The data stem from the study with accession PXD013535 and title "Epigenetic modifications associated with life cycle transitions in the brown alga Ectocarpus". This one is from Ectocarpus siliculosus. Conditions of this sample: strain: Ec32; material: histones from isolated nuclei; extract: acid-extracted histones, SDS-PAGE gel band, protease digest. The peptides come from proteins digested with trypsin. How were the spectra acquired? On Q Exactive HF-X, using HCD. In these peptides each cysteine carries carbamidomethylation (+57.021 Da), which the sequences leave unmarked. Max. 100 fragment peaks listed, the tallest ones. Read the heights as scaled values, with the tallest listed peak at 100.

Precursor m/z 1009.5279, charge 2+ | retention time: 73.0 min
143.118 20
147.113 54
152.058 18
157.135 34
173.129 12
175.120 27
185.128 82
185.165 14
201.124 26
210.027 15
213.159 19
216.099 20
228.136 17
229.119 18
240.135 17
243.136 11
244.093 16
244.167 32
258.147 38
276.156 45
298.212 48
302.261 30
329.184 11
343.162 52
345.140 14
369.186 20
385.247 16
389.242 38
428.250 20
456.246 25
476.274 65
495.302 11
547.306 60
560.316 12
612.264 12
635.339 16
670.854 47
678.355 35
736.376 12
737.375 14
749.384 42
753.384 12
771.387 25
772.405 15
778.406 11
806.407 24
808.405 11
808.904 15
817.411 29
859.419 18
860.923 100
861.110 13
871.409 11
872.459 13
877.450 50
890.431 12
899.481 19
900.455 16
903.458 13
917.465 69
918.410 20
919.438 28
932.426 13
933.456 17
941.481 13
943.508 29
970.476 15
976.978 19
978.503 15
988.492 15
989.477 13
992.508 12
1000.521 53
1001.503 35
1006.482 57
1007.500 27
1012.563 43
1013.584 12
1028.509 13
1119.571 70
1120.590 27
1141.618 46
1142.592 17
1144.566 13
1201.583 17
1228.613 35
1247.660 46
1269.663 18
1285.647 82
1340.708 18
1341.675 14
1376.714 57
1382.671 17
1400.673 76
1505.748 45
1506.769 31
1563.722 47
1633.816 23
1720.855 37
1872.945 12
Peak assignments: 147.113 (y1 +K), 276.156 (y2 +E), 389.242 (y3 +L), 476.274 (y4 +S), 547.306 (y5 +A), 678.355 (y6 +M), 749.384 (y7 +A), 877.450 (y8 +Q), 1006.482 (y9 +E), 1119.571 (y10 +L), 1247.660 (y11 +K), 1376.714 (y12 +E), 1505.748 (y13 +E), 753.384 (y13 2+), 1633.816 (y14 +Q), 817.411 (y14 2+), 1720.855 (y15 +S), 860.923 (y15 2+), 917.465 (y16 2+ +L), 185.128 (b2 +AL), 298.212 (b3 +L), 385.247 (b4 +S), 771.387 (b7 +QEE), 899.481 (b8 +K), 1012.563 (b9 +L), 1141.618 (b10 +E), 1269.663 (b11 +Q), 635.339 (b11 2+), 1340.708 (b12 +A), 670.854 (b12 2+), 736.376 (b13 2+ +M), 258.147 (y2-H2O), 859.419 (y8-H2O), 988.492 (y9-H2O), 989.477 (y9-NH3), 808.405 (y14-H2O 2+), 808.904 (y14-NH3 2+), 495.302 (b5-H2O), 806.407 (b15-H2O 2+), 157.135 (a2), 1000.521 (precursor-H2O 2+), 173.129 (int. LS-CO), 201.124 (int. LS), 216.099 (int. SQ), 243.136 (int. LE), 329.184 (int. LSQ), 345.140 (int. SQE)
Candidate: ALLSQEEKLEQAMASLEK
Posterior probability: 99%
Modified residues: none
Monoisotopic mass: 2017.0402 Da
Precursor mass error: +0.5 ppm
Intensity explained: 59%
Backbone bonds with an ion: 16 of 17
Organism: Ectocarpus siliculosus